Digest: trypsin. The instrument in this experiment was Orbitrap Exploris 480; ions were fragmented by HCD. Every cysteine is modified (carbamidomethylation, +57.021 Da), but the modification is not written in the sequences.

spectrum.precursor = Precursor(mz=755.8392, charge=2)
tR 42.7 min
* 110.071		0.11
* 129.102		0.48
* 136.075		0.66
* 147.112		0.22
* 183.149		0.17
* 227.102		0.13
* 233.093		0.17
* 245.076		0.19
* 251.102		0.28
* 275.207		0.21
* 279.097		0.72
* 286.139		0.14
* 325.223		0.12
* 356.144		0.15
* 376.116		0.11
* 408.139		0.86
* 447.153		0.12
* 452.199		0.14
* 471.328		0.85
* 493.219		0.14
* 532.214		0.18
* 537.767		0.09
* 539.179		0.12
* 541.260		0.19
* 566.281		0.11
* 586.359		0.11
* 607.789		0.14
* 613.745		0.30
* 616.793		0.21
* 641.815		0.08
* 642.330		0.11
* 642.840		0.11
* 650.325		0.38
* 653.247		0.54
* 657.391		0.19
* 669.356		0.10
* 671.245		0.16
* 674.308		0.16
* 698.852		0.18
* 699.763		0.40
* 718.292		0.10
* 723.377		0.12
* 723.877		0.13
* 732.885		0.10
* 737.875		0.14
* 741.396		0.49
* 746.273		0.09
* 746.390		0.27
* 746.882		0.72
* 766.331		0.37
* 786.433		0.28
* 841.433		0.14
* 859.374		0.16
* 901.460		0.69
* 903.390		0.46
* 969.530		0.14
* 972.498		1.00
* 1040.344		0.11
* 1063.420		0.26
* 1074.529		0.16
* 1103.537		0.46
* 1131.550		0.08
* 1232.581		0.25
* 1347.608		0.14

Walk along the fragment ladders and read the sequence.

The precursor ion (m/z 755.8392, charge 2+) has a neutral mass of 1509.664 Da.

y series read C-terminus first; origin at water plus a proton (19.018):
y1 147.112: +128.094 = K
y2 275.207: +128.095 = K
y4 471.328: +196.121 = a gap consistent with P + V
y5 586.359: +115.031 = D
y6 657.391: +71.032 = A
y7 786.433: +129.042 = E
y8 901.460: +115.027 = D
y9 972.498: +71.038 = A
y10 1103.537: +131.039 = M
y11 1232.581: +129.044 = E
y12 1347.608: +115.027 = D
Mass difference, last y ion to MH+: 163.06 = Y

b ions, from the N-terminus, starting at a proton (1.007):
b2 279.097: +278.090 = a gap consistent with D + Y, or F + M, or M + M(+15.99)
b3 408.139: +129.042 = E
b4 539.179: +131.040 = M
b ion 1040.344: +501.165 = unidentified residues

Together the steps give YDEMADEAD<gap 196.121>KK, with each open stretch written as its mass.

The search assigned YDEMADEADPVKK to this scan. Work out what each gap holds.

- PV: calculated 196.121, observed 196.121
Calculated mass 1509.666 Da; observed 1509.664 Da.

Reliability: confident
Ions assigned: y(1) at 147.112, y(2) at 275.207, y(4) at 471.328, y(5) at 586.359, y(6) at 657.391, y(7) at 786.433, y(8) at 901.460, y(9) at 972.498, y(10) at 1103.537, y(11) at 1232.581, y(11)^2 at 616.793, y(12) at 1347.608, y(12)^2 at 674.308, b(2) at 279.097, b(3) at 408.139, b(4) at 539.179, b(9) at 1040.344, y(1)-H2O at 129.102, y(11)-H2O^2 at 607.789, a(2) at 251.102, int DE at 245.076, int PVK at 325.223, int DEM at 376.116, int DEMA at 447.153, immonium Y at 136.075
Likely co-fragmented peptide: IGDYCHICGTCR, charge 2, m/z 756.31; its peaks: b(3) at 286.139, y(4) at 493.219, y(5) at 653.247, y(6) at 766.331, b(7) at 859.374, y(7) at 903.390, y(8) at 1063.420